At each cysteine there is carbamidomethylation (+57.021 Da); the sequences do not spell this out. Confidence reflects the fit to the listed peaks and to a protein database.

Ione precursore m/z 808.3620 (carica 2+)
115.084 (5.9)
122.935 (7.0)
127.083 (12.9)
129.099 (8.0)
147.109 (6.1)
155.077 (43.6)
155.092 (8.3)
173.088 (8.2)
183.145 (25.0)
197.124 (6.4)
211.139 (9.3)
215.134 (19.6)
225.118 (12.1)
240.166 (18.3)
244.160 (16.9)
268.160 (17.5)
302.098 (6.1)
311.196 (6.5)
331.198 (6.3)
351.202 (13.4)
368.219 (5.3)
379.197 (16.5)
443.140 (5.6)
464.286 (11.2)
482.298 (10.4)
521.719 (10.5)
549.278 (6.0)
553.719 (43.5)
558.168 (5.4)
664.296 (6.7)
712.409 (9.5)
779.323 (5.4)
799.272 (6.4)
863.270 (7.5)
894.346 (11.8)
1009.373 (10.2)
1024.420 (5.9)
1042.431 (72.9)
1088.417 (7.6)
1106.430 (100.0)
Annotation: 331.198 -> y3, 379.197 -> b4-H2O, 443.140 -> PDDD internal, 521.719 -> y10-CH4SO++, 553.719 -> y10++, 558.168 -> PDDDD internal, 664.296 -> y6, 779.323 -> y7, 894.346 -> y8, 1009.373 -> y9, 1042.431 -> y10-CH4SO, 1088.417 -> y10-H2O, 1106.430 -> y10
What it could be: {"ELGPLPDDDDM(ox)ASPK": "very high"}
Formula: C67H106N16O28S; Theoretical neutral mass: 1614.7083 Da; Precursor error: +0.7 ppm; Cleavages seen: 6 of 14; Residues whose order the peaks leave open: E1-L5, D10-A12, S13-K15

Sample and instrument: The biological material was derived from Homo sapiens. Experimental condition: strain: VCaP; material: prostate cancer cell line. The protease here was trypsin. Precursors were fragmented using HCD; instrument: Q Exactive Plus.